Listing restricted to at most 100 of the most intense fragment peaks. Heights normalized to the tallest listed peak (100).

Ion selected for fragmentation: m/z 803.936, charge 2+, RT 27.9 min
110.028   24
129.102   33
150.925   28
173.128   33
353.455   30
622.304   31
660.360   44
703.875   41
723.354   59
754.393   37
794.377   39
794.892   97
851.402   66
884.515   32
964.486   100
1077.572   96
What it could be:
* VTSK[GG]LLQTSTSAEK [0.99]
Modified residues: a diglycine remnant of ubiquitin on K4
Elemental formula: C67H119N19O26
Bond coverage: 8 of 13
Taxon: Arabidopsis thaliana
Order taken from the database: S9-K14
Ions assigned: 622.30 = y6 | 723.35 = y7 | 851.40 = y8 | 964.49 = y9 | 1077.57 = y10 | 660.36 = y11++ | 703.88 = y12++ | 754.39 = y13++ | 884.52 = b7 | 129.10 = y1-H2O | 173.13 = a2

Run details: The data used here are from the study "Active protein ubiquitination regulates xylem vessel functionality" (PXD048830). Sample origin: Arabidopsis thaliana. Arabidopsis seedlings carrying inducible VND7-VP16-GR, vector control, and seiv6 or seiv9 suppressor mutants were treated with dexamethasone or DMSO for 6 h. Ubiquitinated peptides were enriched and profiled to see how VND7 induction changes ubiquitination and how seiv mutations disturb it. Experimental condition: material: seedling; treatment: dexamethasone (DEX); dose: 10 uM; time: 6 h; medium: Murashige and Skoog medium; extract: ubiquitin remnant (K-ε-GG) peptide immunoprecipitation. Proteins were subjected to digestion with trypsin. For these measurements the instrument was Q Exactive Plus and fragmentation was done by HCD.